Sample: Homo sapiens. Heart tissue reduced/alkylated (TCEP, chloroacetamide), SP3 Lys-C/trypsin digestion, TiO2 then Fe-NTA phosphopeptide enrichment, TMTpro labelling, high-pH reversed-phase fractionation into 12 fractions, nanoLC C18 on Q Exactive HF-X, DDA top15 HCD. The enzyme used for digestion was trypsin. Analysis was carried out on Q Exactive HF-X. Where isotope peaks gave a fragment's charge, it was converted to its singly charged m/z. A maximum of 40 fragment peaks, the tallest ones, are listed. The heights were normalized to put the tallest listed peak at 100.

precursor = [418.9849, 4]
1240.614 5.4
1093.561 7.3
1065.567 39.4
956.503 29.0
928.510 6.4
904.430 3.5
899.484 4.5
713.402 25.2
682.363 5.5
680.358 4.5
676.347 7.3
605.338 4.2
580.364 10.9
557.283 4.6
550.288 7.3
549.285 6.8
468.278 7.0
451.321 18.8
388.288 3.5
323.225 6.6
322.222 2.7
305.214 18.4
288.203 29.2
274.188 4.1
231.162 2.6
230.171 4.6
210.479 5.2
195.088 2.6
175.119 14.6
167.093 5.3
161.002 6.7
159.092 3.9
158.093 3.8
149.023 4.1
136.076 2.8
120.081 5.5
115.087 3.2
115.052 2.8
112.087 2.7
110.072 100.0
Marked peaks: y1 +K[+304.2071] (451.321), y2 +E (580.364), b1(2+) +[+304.2071]-R (231.162), b3 +HD (713.402), b4 +W (899.484), b5 +G (956.503), b6 +H (1093.561), a5 (928.510), a6 (1065.567), internal-GH-CO (167.093), internal-GH (195.088), imm H (110.072), imm R-NH3 (112.087), imm W (159.092), intact tag (305.214)
Possible sequences:
- [+304.2071]-RHDWGHEK[+304.2071] - 0.99
Mods: a TMTpro tag on the N-terminus and a TMTpro tag on K8
Elemental formula: C62[13C]14H115N19[15N]4O19
Calculated monoisotopic mass: 1671.9091 Da
Explained intensity: 64%
Bonds covered: 6 of 7
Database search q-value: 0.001
Protein match: Kininogen-1 (KNG1, P01042)
Residues: 428-435
Order not shown by the fragments: H2-D3